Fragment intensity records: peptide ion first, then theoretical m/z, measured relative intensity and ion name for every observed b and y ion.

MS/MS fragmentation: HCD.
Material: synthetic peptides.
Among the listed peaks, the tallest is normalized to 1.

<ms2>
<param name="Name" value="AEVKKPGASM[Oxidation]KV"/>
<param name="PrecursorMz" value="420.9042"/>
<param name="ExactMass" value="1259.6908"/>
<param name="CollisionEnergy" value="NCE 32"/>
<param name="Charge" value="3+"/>
<mz_values>118.09 201.09 246.18 300.16 327.20 353.18 393.22 417.23 428.25 480.25 481.28 530.81 551.29 556.35 572.31 595.33 608.31 705.36 781.46 833.45 961.55</mz_values>
<intensity_values>0.18 0.93 0.18 0.05 0.04 0.12 0.05 0.14 0.01 0.08 0.28 0.24 0.04 0.05 0.07 0.07 0.14 1.00 0.03 0.22 0.04</intensity_values>
<assignment>"y1" "b2" "y2" "b3" "b6²⁺" "y7²⁺" "y3" "y8²⁺" "b4" "y4" "y9²⁺" "y10²⁺" "y5" "b5" "b11²⁺" "y11²⁺" "y6" "y7" "b8" "y8" "y9"</assignment>
</ms2>

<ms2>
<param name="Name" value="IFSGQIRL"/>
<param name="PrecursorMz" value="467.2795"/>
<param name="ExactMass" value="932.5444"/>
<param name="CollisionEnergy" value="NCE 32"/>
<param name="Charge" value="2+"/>
<mz_values>132.10 261.16 288.20 401.29 401.73 529.35 586.37 673.40 802.46 820.47</mz_values>
<intensity_values>0.01 0.08 0.02 0.03 0.02 0.02 0.13 1.00 0.06 0.36</intensity_values>
<assignment>"y1" "b2" "y2" "y3" "b7²⁺" "y4" "y5" "y6" "b7" "y7"</assignment>
</ms2>

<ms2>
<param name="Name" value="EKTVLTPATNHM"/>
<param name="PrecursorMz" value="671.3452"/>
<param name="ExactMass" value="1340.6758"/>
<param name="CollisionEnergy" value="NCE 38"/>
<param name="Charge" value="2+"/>
<mz_values>258.14 287.12 359.19 401.16 458.26 502.21 573.24 670.30 771.35 884.43 983.50 1084.55</mz_values>
<intensity_values>0.48 0.55 0.42 0.23 0.07 0.28 0.09 1.00 0.33 0.17 0.11 0.12</intensity_values>
<assignment>"b2" "y2" "b3" "y3" "b4" "y4" "y5" "y6" "y7" "y8" "y9" "y10"</assignment>
</ms2>

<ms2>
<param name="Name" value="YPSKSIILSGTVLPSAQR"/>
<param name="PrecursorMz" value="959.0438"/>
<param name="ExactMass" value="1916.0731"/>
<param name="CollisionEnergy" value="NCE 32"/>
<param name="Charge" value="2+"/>
<mz_values>175.12 261.12 303.18 348.16 374.21 461.25 476.25 495.29 558.30 563.28 671.38 676.37 770.45 772.44 785.47 789.45 828.99 871.50 877.51 902.53 928.52 989.57 1015.55 1046.59 1128.64 1147.64 1241.72 1246.70 1354.81 1359.79 1441.84 1569.93 1656.96</mz_values>
<intensity_values>0.15 0.27 0.06 0.18 0.03 0.04 0.31 0.06 0.66 0.22 0.27 0.31 0.16 0.03 0.07 0.36 0.02 0.14 0.10 0.23 0.55 0.08 1.00 0.03 0.96 0.03 0.75 0.04 0.28 0.06 0.44 0.03 0.10</intensity_values>
<assignment>"y1" "b2" "y2" "b3" "y3" "y4" "b4" "b9²⁺" "y5" "b5" "y6" "b6" "y7" "b15²⁺" "y15²⁺" "b7" "y16²⁺" "y8" "y17²⁺" "b8" "y9" "b9" "y10" "b10" "y11" "b11" "y12" "b12" "y13" "b13" "y14" "y15" "y16"</assignment>
</ms2>

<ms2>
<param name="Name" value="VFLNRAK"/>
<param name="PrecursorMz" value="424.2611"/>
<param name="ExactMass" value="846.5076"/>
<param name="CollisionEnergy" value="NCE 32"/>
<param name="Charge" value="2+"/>
<mz_values>147.11 218.15 247.14 301.19 374.25 374.73 488.29 601.38 630.37 748.45</mz_values>
<intensity_values>0.03 0.01 0.13 0.06 0.03 0.17 0.33 1.00 0.02 0.58</intensity_values>
<assignment>"y1" "y2" "b2" "y5²⁺" "y3" "y6²⁺" "y4" "y5" "b5" "y6"</assignment>
</ms2>